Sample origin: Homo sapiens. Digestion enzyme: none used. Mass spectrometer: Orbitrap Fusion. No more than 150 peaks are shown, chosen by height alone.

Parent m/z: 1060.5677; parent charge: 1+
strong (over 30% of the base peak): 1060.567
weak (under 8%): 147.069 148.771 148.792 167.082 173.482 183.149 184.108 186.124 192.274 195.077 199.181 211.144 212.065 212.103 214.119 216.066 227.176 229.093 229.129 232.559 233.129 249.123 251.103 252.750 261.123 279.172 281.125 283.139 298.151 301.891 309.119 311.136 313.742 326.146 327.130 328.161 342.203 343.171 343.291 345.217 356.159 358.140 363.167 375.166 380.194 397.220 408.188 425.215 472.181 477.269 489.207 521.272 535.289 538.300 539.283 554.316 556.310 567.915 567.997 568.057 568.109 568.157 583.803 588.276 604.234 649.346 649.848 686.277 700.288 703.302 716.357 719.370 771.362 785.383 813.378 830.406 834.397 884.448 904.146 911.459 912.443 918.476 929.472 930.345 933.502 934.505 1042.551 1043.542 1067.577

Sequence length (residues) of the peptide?
9 residues long.

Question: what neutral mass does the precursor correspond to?
Computed: 1059.560 Da. Method: (m/z − 1.00728) × 1.

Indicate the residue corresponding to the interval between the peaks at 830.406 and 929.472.
They sit 99.066 apart, and that matches valine (V) (residue mass 99.068).

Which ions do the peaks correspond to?
y3 +NVL 345.217; y5 +PN 556.310; y6 +Y 719.370; y7 +D 834.397; b2 +LL 227.176; b3 +D 342.203; b6 +YPN 716.357; b7 +N 830.406; b8 +V 929.472; y5-17 539.283; b7-17 813.378; b8-18 911.459; b8-17 912.443; a2 199.181; precursor-18 1042.551; precursor-17 1043.542; precursor 1060.567; int(PNN) 326.146; int(NNV) 328.161; int(YPN) 375.166; int(PNNV) 425.215; int(YPNN) 489.207

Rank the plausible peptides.
LLDYPNNVL - 0.99

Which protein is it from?
Ankyrin repeat and KH domain-containing protein 1 (ANKHD1, Q8IWZ3), residues 687 to 695.

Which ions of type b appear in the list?
b2, b3, b6, b7 and b8.

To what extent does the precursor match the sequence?
The calculated m/z equals 1060.5673; accordingly, the error equals +0.3 ppm.

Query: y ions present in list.
y3, y5, y6 and y7.